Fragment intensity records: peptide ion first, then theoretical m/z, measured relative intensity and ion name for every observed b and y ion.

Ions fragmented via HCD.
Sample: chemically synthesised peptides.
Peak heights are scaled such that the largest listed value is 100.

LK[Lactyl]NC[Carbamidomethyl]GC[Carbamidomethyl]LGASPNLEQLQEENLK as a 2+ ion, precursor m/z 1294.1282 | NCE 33
-----
147.113[10.6] y1
260.197[12.3] y2
314.207[68.0] b2
374.240[19.2] y3
428.250[30.1] b3
503.282[20.9] y4
588.281[13.7] b4
632.325[36.1] y5
645.302[11.0] b5
760.384[42.0] y6
873.468[47.9] y7
1001.526[23.8] y8
1130.569[23.7] y9
1243.653[11.6] y10
1454.749[100.0] y12
1541.781[41.6] y13
1612.818[13.8] y14
1669.839[34.0] y15
1782.923[19.0] y16
-----

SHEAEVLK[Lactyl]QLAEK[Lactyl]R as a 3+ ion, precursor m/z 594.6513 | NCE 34
-----
175.119[17.3] y1
225.098[19.5] b2
288.161[2.9] y4++
344.703[1.2] y5++
354.141[16.5] b3
375.235[36.0] y2
425.178[12.8] b4
483.748[6.4] b8++
504.278[32.1] y3
508.790[2.1] y7++
554.221[49.2] b5
575.315[100.0] y4
604.320[1.5] b10++
653.289[76.6] b6
688.399[82.5] y5
766.373[67.8] b7
816.457[76.3] y6
966.489[19.1] b8
1016.573[20.3] y7
1094.548[12.0] b9
1129.658[2.5] y8
-----

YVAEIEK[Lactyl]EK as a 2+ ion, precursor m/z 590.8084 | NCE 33
-----
147.113[6.3] y1
263.139[26.9] b2
276.155[4.2] y2
334.176[5.0] b3
359.703[1.1] y5++
463.219[2.3] b4
476.271[18.1] y3
605.314[14.9] y4
718.398[23.5] y5
847.441[17.0] y6
918.478[100.0] y7
1017.546[8.1] y8
-----

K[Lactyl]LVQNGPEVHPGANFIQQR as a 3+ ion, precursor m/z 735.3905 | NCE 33
-----
175.119[25.8] y1
303.178[2.2] y2
314.207[38.1] b2
328.192[2.0] b5++
413.276[20.6] b3
431.236[4.6] y3
515.775[10.9] y9++
584.305[6.1] y10++
633.839[4.7] y11++
691.389[4.5] y5
698.360[2.6] y12++
746.886[10.4] y13++
775.397[18.3] y14++
805.432[2.4] y6
832.419[21.2] y15++
876.469[3.4] y7
896.448[8.8] y16++
933.490[10.3] y8
945.982[28.8] y17++
1002.524[6.1] y18++
1030.543[100.0] y9
1167.602[27.8] y10
1266.670[9.4] y11
-----

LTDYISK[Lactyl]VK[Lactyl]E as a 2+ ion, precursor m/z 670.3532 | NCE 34
-----
148.060[18.8] y1
215.139[16.0] b2
330.166[32.7] b3
348.177[100.0] y2
447.245[17.1] y3
493.229[20.7] b4
606.313[10.3] b5
647.361[2.1] y4
693.345[2.9] b6
734.393[2.8] y5
893.461[7.2] b7
992.530[3.9] b8
-----